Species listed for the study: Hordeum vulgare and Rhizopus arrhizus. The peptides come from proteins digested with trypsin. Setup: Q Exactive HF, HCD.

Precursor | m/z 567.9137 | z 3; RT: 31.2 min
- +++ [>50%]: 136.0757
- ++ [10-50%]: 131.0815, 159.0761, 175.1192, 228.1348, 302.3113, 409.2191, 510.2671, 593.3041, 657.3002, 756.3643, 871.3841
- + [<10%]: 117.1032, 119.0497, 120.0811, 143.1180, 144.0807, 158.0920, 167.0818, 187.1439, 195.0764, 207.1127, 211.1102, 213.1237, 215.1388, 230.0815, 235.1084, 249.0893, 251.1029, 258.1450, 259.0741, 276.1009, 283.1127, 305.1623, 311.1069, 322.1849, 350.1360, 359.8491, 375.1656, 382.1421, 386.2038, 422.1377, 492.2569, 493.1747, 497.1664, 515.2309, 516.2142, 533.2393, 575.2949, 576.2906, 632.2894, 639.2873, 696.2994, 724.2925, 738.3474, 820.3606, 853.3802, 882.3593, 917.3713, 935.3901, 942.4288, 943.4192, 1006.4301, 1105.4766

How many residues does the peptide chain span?
14 residues in total.

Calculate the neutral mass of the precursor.
1700.719 Da, from (m/z − 1.00728) × 3.

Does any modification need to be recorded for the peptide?
Yes: oxidation on M5 and oxidation on M10.

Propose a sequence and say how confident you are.
1. SAVQM(+15.99)YADYM(+15.99)TSFR	99%

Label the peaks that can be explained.
- 175.1192: y1
- 322.1849: y2
- 409.2191: y3
- 510.2671: y4
- 657.3002: y5
- 820.3606: y6
- 935.3901: y7
- 1006.4301: y8
- 159.0761: b2
- 258.1450: b3
- 386.2038: b4
- 533.2393: b5
- 696.2994: b6
- 882.3593: b8
- 158.0920: y1-NH3
- 305.1623: y2-NH3
- 492.2569: y4-H2O
- 593.3041: y5-CH4SO
- 639.2873: y5-H2O
- 756.3643: y6-CH4SO
- 917.3713: y7-H2O
- 942.4288: y8-CH4SO
- 515.2309: b5-H2O
- 516.2142: b5-NH3
- 131.0815: a2
- 207.1127: int(YA-CO)
- 228.1348: int(VQ)
- 235.1084: int(YA)
- 249.0893: int(M(+15.99)T)
- 276.1009: int(QM(+15.99))
- 283.1127: int(M(+15.99)Y-CO)
- 311.1069: int(M(+15.99)Y)
- 350.1360: int(YAD)
- 382.1421: int(M(+15.99)YA)
- 497.1664: int(M(+15.99)YAD)
- 120.0811: imm. F
- 136.0757: imm. Y